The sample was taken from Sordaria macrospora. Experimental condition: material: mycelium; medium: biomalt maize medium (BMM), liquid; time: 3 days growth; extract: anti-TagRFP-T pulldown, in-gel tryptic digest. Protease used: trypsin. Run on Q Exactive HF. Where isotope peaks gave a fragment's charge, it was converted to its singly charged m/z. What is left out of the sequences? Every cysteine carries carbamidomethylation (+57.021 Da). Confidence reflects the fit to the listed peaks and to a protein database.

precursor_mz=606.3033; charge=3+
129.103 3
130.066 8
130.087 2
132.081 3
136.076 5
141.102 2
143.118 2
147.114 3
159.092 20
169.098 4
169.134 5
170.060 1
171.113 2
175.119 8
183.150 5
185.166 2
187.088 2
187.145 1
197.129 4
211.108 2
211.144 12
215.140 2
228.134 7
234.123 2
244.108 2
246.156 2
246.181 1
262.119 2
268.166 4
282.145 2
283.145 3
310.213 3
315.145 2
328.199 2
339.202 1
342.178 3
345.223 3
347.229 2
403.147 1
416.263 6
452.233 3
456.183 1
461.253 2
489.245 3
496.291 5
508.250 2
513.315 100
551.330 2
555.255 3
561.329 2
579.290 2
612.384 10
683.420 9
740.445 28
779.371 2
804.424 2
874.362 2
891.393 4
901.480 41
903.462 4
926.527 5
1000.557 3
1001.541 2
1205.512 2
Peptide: VQNFTN(deam)GEWGAVPAVAR (0.95)
Molecular formula: C81H121N23O25
Calculated monoisotopic mass: 1815.8904 Da
Error: -1.3 ppm
Intensity explained: 67%
Cleavages seen: 12 of 16
Neutral mass: 1815.888 Da
Residues the ladder does not order: V1-Q2, T5-E8
Matched peaks: 141.102 is int PA-CO, 143.118 is int AV-CO, 159.092 is imm. W, 169.098 is int PA, 169.134 is int VP-CO, 171.113 is int AV, 175.119 is y1, 197.129 is int VP, 211.108 is b2-NH3, 228.134 is b2, 234.123 is int NF-CO, 244.108 is int WG, 246.156 is y2, 262.119 is int NF, 268.166 is int AVP, 315.145 is int WGA, 328.199 is y3-NH3, 339.202 is int AVPA, 342.178 is b3, 345.223 is y3, 403.147 is int TN(deam)GE, 416.263 is y4, 461.253 is a4, 489.245 is b4, 496.291 is y5-NH3, 513.315 is y5, 612.384 is y6, 683.420 is y7, 740.445 is y8, 874.362 is b8-NH3, 891.393 is b8, 926.527 is y9, 1205.512 is b11